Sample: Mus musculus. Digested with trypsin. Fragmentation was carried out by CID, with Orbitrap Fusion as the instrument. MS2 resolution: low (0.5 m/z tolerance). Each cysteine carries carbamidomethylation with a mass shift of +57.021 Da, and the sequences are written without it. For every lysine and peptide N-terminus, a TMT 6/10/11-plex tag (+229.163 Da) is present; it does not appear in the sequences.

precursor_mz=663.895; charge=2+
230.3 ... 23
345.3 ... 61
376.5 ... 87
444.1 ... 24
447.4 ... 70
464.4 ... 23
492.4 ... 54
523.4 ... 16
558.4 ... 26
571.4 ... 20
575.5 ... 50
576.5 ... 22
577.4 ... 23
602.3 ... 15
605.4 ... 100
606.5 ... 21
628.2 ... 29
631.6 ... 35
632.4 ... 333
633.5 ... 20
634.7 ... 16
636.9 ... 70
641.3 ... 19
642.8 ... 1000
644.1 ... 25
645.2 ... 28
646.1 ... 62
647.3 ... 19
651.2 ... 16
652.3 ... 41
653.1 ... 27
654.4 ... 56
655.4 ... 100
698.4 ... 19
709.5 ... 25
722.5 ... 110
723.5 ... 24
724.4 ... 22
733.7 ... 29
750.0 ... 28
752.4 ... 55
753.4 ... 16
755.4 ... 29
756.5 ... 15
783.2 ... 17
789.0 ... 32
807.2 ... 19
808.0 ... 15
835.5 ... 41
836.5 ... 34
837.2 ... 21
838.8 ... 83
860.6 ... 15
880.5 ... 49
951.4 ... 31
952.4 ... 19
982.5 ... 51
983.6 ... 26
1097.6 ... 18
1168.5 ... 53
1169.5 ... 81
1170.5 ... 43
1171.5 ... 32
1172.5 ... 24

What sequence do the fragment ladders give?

For precursor m/z 663.895 and charge 2+: neutral mass 1325.775 Da.

Series: y; read from: C-terminus; start: water plus a proton (19.018):
y1 376.5: +357.5 = K(+229.16)
y2 447.4: +70.9 = A
y3 575.5: +128.1 = Q
y4 722.5: +147.0 = F
y5 835.5: +113.0 = L/I
Last y ion to MH+: 491.3 = perhaps D + F, or D + M(+15.99), or M + M, or V + Y, after taking off the terminal +229.16 (order unknown)

Reading from the N-terminal end, the b series starts at a proton (1.007):
b1 345.3: +344.3 = D with the terminal +229.16
b2 492.4: +147.1 = F
b3 605.4: +113.0 = L/I
b4 752.4: +147.0 = F
b5 880.5: +128.1 = Q
b6 951.4: +70.9 = A
Beyond the last b ion, up to the whole peptide (MH+, less water): 357.4 = K(+229.16)

The matched peptide reads DFLFQAK and has a calculated mass of 1325.775 Da. Caveat: nothing in these steps tells L from I.

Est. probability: 99%
Assigned peaks: 345.3 b1+, 376.5 y1+, 447.4 y2+, 464.4 a2+, 492.4 b2+, 558.4 y3-NH3+, 575.5 y3+, 576.5 y3+ isotope, 577.4 a3+, 605.4 b3+, 606.5 b3+ isotope, 722.5 y4+, 723.5 y4+ isotope, 752.4 b4+, 753.4 b4+ isotope, 835.5 y5+, 880.5 b5+, 951.4 b6+, 952.4 b6+ isotope